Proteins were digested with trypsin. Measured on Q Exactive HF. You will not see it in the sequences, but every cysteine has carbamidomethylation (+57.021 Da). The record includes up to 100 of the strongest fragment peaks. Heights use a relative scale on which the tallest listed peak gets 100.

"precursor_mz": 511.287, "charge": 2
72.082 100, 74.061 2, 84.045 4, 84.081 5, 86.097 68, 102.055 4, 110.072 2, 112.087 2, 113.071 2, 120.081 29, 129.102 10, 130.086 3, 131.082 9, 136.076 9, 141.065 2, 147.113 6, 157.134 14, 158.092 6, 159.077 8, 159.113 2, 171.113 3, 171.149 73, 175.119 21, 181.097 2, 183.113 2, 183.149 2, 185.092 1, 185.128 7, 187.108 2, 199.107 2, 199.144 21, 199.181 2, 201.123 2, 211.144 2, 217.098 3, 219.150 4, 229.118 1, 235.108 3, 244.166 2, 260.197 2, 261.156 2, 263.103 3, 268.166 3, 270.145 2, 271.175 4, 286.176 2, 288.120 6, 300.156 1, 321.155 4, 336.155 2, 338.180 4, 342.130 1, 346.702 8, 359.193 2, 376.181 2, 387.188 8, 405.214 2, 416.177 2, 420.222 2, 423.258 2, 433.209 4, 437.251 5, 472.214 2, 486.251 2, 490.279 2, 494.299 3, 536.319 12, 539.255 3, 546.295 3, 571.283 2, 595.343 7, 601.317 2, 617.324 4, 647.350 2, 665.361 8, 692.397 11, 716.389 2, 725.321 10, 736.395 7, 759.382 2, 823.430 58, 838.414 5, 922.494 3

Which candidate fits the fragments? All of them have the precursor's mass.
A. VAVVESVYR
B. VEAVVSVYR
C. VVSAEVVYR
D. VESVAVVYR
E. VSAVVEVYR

Chosen: C (VVSAEVVYR). Number of matched b and y ions: 5 for A, 6 for B, 11 for C, 7 for D and 6 for E.

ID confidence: 99%
Fragment ions: y1 (175.119), y2 (338.180), y3 (437.251), y4 (536.319), y5 (665.361), y6 (736.395), y7 (823.430), y8 (922.494), b2 (199.144), b3 (286.176), b5 (486.251), y1-NH3 (158.092), y2-NH3 (321.155), y3-NH3 (420.222), y5-H2O (647.350), b3-H2O (268.166), a2 (171.149), SA-CO internal (131.082), SA-H2O internal (141.065), SA internal (159.077), VS-CO internal (159.113), VS internal (187.108), EV-CO internal (201.123), EV internal (229.118), SAE internal (288.120), AEV internal (300.156), VSAE internal (387.188), imm. V (72.082), imm. E-H2O (84.045), imm. E (102.055), imm. R-NH3 (112.087), imm. Y (136.076)